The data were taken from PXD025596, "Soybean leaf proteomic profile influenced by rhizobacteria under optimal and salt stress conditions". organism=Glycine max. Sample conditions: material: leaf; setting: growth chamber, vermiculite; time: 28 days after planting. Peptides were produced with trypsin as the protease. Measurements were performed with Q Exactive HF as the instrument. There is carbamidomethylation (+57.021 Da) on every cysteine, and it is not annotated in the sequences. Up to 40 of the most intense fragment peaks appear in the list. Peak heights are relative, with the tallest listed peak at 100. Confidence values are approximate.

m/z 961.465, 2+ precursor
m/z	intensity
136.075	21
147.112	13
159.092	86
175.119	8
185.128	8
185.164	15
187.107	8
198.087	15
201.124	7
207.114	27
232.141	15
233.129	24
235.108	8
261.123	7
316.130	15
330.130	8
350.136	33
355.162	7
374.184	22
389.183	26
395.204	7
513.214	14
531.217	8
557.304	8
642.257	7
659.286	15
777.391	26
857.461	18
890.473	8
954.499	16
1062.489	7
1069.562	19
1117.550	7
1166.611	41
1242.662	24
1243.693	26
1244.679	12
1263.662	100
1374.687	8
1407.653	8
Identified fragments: 147.112 (y1); 857.461 (y7); 1069.562 (y9); 1166.611 (y10); 1263.662 (y11); 531.217 (b5); 659.286 (b6); 954.499 (y8-H2O); 1374.687 (y12-NH3); 198.087 (b3-H2O); 513.214 (b5-H2O); 642.257 (b6-NH3); 185.128 (internal-LA); 316.130 (internal-WE); 355.162 (internal-EQP); 136.075 (imm(Y)); 159.092 (imm(W))
Assignment: GSAWEQPPPDLASYLYK
Posterior probability: 90%
Modifications: none | Molecular formula: C90H128N20O27 | Calculated monoisotopic mass: 1920.9258 Da | Explained intensity: 55% | Bond coverage: 6 of 16 | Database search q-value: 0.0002 | Measured neutral mass: 1920.915 Da | Residues whose order the peaks leave open: G1-E5, P9-D10, L11-Y16